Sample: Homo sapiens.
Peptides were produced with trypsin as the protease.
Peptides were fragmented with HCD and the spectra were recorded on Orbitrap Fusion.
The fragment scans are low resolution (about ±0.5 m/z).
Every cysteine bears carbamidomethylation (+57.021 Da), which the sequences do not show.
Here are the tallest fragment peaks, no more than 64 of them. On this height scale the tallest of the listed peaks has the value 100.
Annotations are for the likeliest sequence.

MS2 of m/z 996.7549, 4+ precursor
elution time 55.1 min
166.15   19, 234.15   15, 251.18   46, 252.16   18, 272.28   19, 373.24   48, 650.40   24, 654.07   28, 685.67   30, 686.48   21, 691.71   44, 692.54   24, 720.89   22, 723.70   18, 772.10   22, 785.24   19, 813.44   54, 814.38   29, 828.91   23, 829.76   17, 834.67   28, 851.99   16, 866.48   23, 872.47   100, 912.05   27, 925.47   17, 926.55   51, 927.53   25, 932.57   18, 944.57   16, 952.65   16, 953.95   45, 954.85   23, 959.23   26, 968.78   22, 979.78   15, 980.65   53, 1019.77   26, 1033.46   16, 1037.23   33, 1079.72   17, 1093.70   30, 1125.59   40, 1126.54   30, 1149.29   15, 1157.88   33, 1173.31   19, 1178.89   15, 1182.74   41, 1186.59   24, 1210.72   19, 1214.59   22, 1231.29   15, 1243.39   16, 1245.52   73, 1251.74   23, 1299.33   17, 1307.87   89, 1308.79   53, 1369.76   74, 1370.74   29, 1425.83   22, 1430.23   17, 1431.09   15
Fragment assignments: 251.18 b2, 272.28 y2, 373.24 y3, 650.40 y5, 691.71 b18(3+), 813.44 y6, 814.38 y6 iso1, 872.47 b24(3+), 926.55 y7, 927.53 y7 iso1, 953.95 b26(3+), 1037.23 b18(2+), 1093.70 b19(2+), 1125.59 y9, 1126.54 y9 iso1, 1157.88 b20(2+), 1186.59 b21(2+), 1214.59 b22(2+), 1243.39 b23(2+), 1307.87 b24(2+), 1369.76 y11, 1370.74 y11 iso1
Peptide call: IHSLSSNKPQRPVFTHENIQGGGEPFQALYNYTPR at M+1 - 0.85
Mods: none | Share of listed intensity explained: 48% | Bonds covered: 14 of 34 | Species: Homo sapiens | Neutral mass: 3982.990 Da (M+1 peak)